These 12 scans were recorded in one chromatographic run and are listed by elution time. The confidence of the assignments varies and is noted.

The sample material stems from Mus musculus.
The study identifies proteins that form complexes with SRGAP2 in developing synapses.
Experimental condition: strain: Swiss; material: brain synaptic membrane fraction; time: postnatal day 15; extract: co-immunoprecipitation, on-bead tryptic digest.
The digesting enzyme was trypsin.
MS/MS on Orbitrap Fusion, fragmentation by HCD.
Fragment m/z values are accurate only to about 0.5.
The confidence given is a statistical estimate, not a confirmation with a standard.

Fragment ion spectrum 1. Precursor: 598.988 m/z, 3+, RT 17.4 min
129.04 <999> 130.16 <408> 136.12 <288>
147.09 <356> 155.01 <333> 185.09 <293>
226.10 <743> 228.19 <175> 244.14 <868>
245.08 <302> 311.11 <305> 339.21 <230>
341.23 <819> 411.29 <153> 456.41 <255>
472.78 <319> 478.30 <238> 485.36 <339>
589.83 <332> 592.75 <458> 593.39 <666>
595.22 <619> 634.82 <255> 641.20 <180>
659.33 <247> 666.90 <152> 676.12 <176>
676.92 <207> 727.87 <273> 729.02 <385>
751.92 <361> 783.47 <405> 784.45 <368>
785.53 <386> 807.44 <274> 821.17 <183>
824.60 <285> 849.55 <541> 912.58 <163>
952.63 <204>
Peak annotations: 147.09: y1+, 244.14: y2+, 341.23: y3+, 478.30: y4+, 593.39: y5+, 807.44: y7+, 472.78: y8++, 634.82: y11++, 729.02: y13++, 785.53: y14++, 821.17: y15++, 849.55: y16++, 155.01: b2+, 226.10: b3+, 339.21: b4+, 659.33: b13++, 727.87: b14++, 129.04: y1-H2O+
Candidates: {"PGAISTPVKHVDDHPPK": "confident"}
Backbone bonds with an ion: 12 of 16 | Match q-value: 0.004 | Order not shown by the fragments: S5-T6, P7-K9, V11-D12

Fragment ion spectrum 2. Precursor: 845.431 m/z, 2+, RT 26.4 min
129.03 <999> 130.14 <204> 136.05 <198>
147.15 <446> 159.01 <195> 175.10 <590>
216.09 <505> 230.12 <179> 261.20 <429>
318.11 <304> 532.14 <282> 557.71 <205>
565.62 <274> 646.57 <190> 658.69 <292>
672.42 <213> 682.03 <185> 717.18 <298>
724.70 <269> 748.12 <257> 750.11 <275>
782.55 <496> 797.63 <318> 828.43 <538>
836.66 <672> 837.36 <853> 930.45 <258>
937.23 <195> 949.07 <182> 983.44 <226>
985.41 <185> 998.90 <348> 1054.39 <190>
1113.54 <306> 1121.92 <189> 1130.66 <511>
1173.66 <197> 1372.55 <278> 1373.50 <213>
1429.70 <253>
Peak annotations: 147.15: y1+, 261.20: y2+, 318.11: y3+, 1130.66: y10+, 216.09: b2+, 983.44: b9+, 1372.55: b12+, 1429.70: b13+, 129.03: y1-H2O+, 532.14: a5+, 836.66: p-H2O++, 837.36: p-NH3++, 159.01: imm(W), 1373.50: b12+ iso1
Candidates: {"SQTGWPR(me)GVNQFGNK": "probable"}
Backbone bonds with an ion: 6 of 14 | Order not shown by the fragments: S1-Q2, T3-W5, P6-V9, N10-F12

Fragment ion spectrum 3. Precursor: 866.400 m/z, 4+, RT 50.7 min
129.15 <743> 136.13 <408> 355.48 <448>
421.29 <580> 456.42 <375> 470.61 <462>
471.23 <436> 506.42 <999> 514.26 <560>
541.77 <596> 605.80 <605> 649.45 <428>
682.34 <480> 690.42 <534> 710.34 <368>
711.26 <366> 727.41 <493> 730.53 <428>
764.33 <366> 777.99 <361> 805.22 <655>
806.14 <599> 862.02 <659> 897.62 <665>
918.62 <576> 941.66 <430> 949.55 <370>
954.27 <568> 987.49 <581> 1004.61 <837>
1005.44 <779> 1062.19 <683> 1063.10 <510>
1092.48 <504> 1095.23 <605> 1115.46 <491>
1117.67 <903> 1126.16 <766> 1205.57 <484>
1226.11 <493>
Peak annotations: 514.26: y4+, 1115.46: y9+, 897.62: y15++, 954.27: y16++, 1004.61: y17++, 1062.19: y18++, 1126.16: y19++, 710.34: b6+, 421.29: b7++, 506.42: b9++, 541.77: b10++, 605.80: b11++, 727.41: b13++, 777.99: b14++, 129.15: y1-H2O+, 136.13: imm(Y)
Candidates: {"KEDAEHMVAAQQDTLDAEIHIETENQGM(ox)YK isolated at M+2": "probable"}
Backbone bonds with an ion: 11 of 29 | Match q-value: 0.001 | Order not shown by the fragments: K1-H6, V8-A9, D16-I21, E22-Q26, G27-K30

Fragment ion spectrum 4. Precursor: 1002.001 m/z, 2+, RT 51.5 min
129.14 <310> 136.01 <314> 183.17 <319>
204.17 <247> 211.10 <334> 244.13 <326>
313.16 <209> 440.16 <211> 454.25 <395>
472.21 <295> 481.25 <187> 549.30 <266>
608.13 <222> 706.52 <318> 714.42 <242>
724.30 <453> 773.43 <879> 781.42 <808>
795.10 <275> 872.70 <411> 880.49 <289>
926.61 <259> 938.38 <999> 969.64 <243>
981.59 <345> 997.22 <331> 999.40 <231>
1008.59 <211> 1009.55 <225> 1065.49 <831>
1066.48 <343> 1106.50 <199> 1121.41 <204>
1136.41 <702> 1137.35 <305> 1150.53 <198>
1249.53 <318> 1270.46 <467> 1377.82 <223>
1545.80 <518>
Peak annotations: 724.30: y8+, 781.42: y9+, 880.49: y10+, 1008.59: y12+, 1065.49: y13+, 1136.41: y14+, 1249.53: y15+, 1377.82: y17+, 1545.80: y19+, 773.43: y19++, 872.70: y21++, 938.38: b11+, 440.16: b5-H2O+, 608.13: b7-H2O+, 1106.50: b14-NH3+, 1066.48: y13+ iso1, 1137.35: y14+ iso1
Candidates: {"N(deam)GSPTPAGALAGGAVGPPGGPGSR": "probable"}
Backbone bonds with an ion: 10 of 23 | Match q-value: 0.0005 | Order not shown by the fragments: N1-S3, P4-T5, P6-A7, G8-A9, G13-A14, P17-R24

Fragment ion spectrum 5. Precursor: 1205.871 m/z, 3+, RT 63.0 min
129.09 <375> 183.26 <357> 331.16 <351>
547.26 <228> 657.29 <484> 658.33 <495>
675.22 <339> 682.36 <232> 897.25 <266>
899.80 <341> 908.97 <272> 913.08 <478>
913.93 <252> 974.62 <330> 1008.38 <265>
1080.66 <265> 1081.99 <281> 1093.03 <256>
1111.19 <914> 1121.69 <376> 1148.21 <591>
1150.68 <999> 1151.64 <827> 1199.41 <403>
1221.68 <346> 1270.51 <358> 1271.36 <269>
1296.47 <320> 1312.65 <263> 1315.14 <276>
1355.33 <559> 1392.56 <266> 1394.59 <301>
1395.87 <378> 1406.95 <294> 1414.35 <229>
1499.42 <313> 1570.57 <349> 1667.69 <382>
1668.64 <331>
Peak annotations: no ion series assigned
Candidates: unknown

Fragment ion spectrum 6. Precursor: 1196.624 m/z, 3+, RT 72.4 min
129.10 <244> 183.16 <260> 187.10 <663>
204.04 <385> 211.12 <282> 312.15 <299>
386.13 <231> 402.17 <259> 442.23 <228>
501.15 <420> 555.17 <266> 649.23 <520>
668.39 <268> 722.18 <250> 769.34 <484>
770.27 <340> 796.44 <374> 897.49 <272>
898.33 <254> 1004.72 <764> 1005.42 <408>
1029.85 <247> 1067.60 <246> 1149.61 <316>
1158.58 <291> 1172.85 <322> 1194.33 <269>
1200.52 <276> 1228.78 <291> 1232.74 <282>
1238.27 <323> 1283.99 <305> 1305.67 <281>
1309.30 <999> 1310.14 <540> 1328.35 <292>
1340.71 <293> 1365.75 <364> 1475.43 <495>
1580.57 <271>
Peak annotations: no ion series assigned
Candidates: unknown

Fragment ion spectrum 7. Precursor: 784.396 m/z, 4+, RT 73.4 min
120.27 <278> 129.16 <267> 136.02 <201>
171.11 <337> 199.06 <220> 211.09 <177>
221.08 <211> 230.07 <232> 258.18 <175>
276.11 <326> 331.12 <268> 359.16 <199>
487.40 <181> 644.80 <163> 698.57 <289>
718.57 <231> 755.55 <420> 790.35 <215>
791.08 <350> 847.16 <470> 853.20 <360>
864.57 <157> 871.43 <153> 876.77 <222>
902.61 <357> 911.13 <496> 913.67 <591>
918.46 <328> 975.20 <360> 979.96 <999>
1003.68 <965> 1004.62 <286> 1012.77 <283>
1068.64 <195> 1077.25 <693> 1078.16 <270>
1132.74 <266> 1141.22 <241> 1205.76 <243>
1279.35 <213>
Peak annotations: 276.11: y2+, 698.57: y12++, 790.35: y14++, 847.16: y15++, 911.13: y16++, 975.20: y17++, 1003.68: y18++, 1077.25: y19++, 718.57: y19+++, 1141.22: y20++, 1205.76: y21++, 1279.35: y22++, 853.20: y22+++, 876.77: y23+++, 230.07: b3+, 258.18: y2-H2O+, 359.16: b4-H2O+, 129.16: b2+ or y1-H2O+, 120.27: imm(F), 136.02: imm(Y)
Candidates: {"AGTFQAFEQFGQQLLAHGHYASPEIKEK isolated at M+2": "confident"}
Backbone bonds with an ion: 13 of 27 | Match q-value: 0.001 | Order not shown by the fragments: A1-T3, F4-Q5, L15-A16, H17-K26, E27-K28

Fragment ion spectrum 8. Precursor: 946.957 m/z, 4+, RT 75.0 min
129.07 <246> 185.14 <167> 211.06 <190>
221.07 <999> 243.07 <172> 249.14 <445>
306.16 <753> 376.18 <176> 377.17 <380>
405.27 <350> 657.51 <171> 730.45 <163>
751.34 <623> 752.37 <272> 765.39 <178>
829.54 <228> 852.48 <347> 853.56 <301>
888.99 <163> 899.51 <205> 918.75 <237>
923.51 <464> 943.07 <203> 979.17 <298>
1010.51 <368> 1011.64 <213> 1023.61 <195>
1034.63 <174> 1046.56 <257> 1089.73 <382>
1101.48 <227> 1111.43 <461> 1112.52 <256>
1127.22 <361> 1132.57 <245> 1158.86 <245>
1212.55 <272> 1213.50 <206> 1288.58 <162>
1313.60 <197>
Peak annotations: 751.34: y6+, 376.18: y6++, 852.48: y7+, 923.51: y8+, 1010.51: y9+, 1111.43: y10+, 1212.55: y11+, 1313.60: y12+, 657.51: y12++, 1023.61: y20++, 1288.58: y24++, 979.17: y27+++, 1046.56: y29+++, 1089.73: y30+++, 1127.22: y31+++, 249.14: b2+, 306.16: b3+, 405.27: b4+, 221.07: a2+, 377.17: a4+, 752.37: y6+ iso1, 1011.64: y9+ iso1, 1112.52: y10+ iso1, 1213.50: y11+ iso1
Candidates: {"TFGVIESDPFDWEKSGTDGSLTTTTTSATPQLHTR isolated at M+1": "probable"}
Backbone bonds with an ion: 15 of 34 | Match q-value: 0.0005 | Order not shown by the fragments: T1-F2, S7-D8, P9-D11, W12-S15, G16-T23, P30-R35

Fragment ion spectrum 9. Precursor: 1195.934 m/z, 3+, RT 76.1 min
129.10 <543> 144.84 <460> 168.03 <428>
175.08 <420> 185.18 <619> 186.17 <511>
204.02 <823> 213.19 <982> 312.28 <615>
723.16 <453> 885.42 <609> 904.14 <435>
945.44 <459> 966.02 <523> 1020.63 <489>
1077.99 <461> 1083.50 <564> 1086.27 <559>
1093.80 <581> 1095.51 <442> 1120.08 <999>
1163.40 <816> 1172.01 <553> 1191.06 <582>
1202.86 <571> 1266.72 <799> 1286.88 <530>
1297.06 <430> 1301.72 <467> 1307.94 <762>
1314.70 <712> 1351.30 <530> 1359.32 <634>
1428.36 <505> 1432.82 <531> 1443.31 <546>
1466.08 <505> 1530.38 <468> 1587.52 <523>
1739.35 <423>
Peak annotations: 175.08: y1+, 885.42: y15++, 1202.86: y21++, 1266.72: y22++, 1359.32: y24++, 1466.08: y26++, 213.19: b2+, 312.28: b3+, 1286.88: b25-H2O++, 1351.30: b26-H2O++, 185.18: a2+, 1095.51: y19++ or b21++
Candidates: {"VLVTNGANVNAQSQNGFTPLYMAAQENHLEVVR isolated at M+1": "possible", "VLVTNGANVNAQSQN(deam)GFTPLYMAAQENHLEVVR": "unlikely", "VLVTN(deam)GANVNAQSQNGFTPLYMAAQENHLEVVR": "unlikely", "VLVTNGAN(deam)VNAQSQNGFTPLYMAAQENHLEVVR": "unlikely"}

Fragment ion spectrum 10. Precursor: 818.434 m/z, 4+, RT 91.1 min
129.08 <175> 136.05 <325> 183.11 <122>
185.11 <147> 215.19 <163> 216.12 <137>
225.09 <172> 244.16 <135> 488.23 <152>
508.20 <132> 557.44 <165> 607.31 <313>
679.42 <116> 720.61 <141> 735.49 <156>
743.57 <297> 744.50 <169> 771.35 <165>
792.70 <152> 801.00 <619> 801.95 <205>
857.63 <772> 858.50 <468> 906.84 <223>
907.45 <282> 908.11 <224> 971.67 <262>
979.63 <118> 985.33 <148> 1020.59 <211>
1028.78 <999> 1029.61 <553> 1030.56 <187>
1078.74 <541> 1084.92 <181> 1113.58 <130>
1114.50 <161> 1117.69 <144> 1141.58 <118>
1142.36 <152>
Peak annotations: 488.23: y4+, 679.42: y12++, 743.57: y13++, 801.00: y14++, 857.63: y15++, 907.45: y16++, 971.67: y17++, 1028.78: y18++, 1142.36: y20++, 225.09: b2+, 508.20: b5+, 607.31: b6+, 985.33: b9+, 557.44: b10++, 136.05: imm(Y)
Candidates: {"SHIGLVYSQQVNEVLDQLNSLNGRDLSIR isolated at M+3": "likely", "SHIGLVYSQQVN(deam)EVLDQLNSLNGRDLSIR isolated at M+2": "unlikely"}
Deamidation and a 13C precursor both add about 1 Da.

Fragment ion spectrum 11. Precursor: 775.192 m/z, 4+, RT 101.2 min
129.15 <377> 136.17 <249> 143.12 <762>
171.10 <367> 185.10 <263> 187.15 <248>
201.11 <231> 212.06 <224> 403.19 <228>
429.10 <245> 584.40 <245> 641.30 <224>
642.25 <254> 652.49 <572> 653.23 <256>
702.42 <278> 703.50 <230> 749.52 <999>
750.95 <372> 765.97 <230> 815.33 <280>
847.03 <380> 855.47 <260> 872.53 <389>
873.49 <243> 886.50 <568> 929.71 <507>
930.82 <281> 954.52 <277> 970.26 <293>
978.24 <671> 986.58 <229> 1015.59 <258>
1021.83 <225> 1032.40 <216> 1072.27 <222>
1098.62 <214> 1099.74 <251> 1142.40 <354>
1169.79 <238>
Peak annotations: 403.19: y4+, 702.42: y7+, 886.50: y9+, 1098.62: y11+, 1169.79: y12+, 749.52: y15++, 872.53: y17++, 929.71: y18++, 978.24: y19++, 652.49: y19+++, 1021.83: y20++, 1072.27: y21++, 171.10: b2+, 855.47: b8+, 954.52: b9+, 750.95: b14++, 129.15: y1-H2O+, 201.11: y2-NH3+, 143.12: a2+
Candidates: {"GIAEENKLVTSPNFVVTQALVALLADKGAK isolated at M+1": "confident"}
Backbone bonds with an ion: 14 of 29 | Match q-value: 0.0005 | Order not shown by the fragments: G1-I2, A3-L8, V16-Q18, L20-V21, A22-L23, L24-D26, K27-K30

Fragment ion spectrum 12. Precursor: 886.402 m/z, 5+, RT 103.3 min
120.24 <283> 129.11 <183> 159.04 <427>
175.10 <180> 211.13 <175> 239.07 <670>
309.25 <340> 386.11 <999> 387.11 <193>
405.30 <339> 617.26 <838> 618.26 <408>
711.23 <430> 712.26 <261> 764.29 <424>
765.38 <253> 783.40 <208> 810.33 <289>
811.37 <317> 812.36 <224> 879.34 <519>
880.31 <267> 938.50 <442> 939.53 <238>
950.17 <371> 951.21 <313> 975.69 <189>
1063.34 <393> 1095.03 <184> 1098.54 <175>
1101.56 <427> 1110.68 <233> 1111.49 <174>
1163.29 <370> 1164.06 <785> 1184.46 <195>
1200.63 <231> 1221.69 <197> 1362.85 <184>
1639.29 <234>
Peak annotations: 175.10: y1+, 405.30: y3+, 617.26: y5+, 309.25: y5++, 764.29: y6+, 879.34: y7+, 1184.46: y10+, 1063.34: y26+++, 1163.29: y28+++, 239.07: b2+, 120.24: b2++, 386.11: b3+, 711.23: b6+, 810.33: b7+, 211.13: a2+, 938.50: b8+ or b15++, 159.04: imm(W), 618.26: y5+ iso1, 712.26: b6+ iso1, 765.38: y6+ iso1, 880.31: y7+ iso1
Candidates: {"THFPLDVQWNDLDYMDARRDFTFNQDSFADFPDMVR isolated at M+3": "likely", "THFPLDVQWNDLDYMDARRDFTFN(deam)QDSFADFPDMVR isolated at M+2": "unlikely"}
Deamidation and a 13C precursor both add about 1 Da.